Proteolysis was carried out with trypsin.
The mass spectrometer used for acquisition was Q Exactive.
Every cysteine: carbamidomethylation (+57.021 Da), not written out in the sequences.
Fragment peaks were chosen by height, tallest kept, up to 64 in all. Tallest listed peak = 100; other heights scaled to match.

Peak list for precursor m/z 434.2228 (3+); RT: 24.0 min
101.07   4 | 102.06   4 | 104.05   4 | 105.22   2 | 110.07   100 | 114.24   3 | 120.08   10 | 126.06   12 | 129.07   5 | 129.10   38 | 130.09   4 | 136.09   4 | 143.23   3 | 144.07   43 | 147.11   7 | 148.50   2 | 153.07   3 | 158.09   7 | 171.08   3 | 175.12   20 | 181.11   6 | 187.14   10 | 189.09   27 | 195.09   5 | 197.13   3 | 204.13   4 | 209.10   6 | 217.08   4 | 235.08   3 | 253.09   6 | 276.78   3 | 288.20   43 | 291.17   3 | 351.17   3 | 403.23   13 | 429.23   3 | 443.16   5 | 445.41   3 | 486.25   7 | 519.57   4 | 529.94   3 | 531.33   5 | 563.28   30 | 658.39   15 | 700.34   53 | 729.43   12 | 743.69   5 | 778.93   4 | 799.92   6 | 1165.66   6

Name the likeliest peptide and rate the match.
DTITGIHGASGSGK [99%]

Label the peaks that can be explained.
147.11: y1, 204.13: y2, 291.17: y3, 563.28: y7, 700.34: y8, 486.25: y11^2, 217.08: b2, 129.10: y1-H2O, 130.09: y1-NH3, 189.09: a2, 101.07: int. GA-CO, 129.07: int. GA, 195.09: int. HG, 110.07: imm H